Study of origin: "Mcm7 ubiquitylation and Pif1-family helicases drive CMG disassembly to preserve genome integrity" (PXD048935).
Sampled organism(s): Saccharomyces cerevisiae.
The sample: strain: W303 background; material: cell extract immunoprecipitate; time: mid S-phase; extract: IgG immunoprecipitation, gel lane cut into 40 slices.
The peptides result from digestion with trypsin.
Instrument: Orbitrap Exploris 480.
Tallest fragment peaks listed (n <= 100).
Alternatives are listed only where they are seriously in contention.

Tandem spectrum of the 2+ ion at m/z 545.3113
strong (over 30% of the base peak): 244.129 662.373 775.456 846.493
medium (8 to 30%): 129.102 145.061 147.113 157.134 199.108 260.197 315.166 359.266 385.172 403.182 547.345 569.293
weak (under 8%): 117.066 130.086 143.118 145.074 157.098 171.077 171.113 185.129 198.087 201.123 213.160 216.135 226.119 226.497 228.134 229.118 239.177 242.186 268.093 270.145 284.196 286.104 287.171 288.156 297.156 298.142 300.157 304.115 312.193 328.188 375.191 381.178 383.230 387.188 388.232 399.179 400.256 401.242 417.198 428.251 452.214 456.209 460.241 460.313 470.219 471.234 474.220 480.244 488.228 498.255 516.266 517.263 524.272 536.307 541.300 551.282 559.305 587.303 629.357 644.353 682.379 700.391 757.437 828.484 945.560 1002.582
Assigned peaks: y1+ at 147.113 | y2+ at 260.197 | y3+ at 359.266 | y4+ at 460.313 | y5+ at 547.345 | y6+ at 662.373 | y7+ at 775.456 | y7++ at 388.232 | y8+ at 846.493 | y9+ at 945.560 | y10+ at 1002.582 | b2+ at 145.061 | b3+ at 244.129 | b4+ at 315.166 | b5+ at 428.251 | y1-H2O+ at 129.102 | y1-NH3+ at 130.086 | y2-H2O+ at 242.186 | y8-H2O+ at 828.484 | b3-H2O+ at 226.119 | b4-H2O+ at 297.156 | a2+ at 117.066 | a3+ at 216.135 | a4+ at 287.171 | a5+ at 400.256 | precursor-H2O++ at 536.307 | internal VA-CO at 143.118 | internal GV at 157.098 | internal AI-CO at 157.134 | internal VA at 171.113 | internal AI at 185.129 | internal TV at 201.123 | internal VL at 213.160 | internal GVA at 228.134 | internal ID at 229.118 | internal STV-H2O at 270.145 | internal VAI at 284.196 | internal DST-H2O at 286.104 | internal STV at 288.156 | internal AID at 300.157 | internal DST at 304.115 | internal AIDS at 387.188 | internal STVL at 401.242 | internal DSTV at 403.182 | internal IDST at 417.198
Best match: SGVAIDSTVLK
Posterior probability: 99%
Molecular formula: C47H84N12O17 | Precursor mass error: +0.3 ppm | Cleavages seen: 10 of 10 | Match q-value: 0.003 | Protein: Protein DIA2 (DIA2, Q08496) | Protein positions: 7-17 | Termini: one end was not made by the enzyme | Stretches of unproven order: none